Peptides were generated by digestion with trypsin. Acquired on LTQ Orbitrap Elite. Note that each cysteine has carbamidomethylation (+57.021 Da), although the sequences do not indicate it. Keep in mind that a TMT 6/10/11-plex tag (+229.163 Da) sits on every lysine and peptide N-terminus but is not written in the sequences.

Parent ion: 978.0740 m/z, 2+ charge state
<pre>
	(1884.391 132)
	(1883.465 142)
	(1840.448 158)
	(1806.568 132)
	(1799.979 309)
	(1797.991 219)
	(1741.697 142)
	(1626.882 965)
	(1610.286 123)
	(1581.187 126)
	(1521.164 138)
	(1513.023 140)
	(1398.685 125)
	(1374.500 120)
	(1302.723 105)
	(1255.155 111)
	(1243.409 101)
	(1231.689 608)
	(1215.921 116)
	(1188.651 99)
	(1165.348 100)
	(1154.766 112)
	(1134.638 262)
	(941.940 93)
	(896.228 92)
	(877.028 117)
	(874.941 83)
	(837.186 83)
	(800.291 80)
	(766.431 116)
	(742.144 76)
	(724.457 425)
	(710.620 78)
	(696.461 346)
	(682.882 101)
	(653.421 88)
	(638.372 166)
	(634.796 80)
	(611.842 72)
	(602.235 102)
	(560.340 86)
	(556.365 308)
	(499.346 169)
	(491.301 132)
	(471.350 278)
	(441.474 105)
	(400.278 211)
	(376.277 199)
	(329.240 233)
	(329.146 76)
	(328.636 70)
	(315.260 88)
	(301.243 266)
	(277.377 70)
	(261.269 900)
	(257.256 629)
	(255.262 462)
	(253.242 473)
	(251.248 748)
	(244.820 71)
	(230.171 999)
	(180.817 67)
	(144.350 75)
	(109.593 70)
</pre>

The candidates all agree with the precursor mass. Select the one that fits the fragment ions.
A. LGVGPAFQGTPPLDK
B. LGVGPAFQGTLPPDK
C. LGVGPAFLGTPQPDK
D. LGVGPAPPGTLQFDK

The answer is D. Tally of matched b and y ions: 9 for A, 9 for B, 9 for C and 12 for D.

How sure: 0.99
Ion assignments:
mz,ion
230.171,whole tag
315.260,a1
376.277,y1
400.278,b2
471.350,a3
491.301,y2
499.346,b3
556.365,b4
638.372,y3
653.421,b5
696.461,a6
724.457,b6
766.431,y4
1134.638,y8
1231.689,y9
1302.723,y10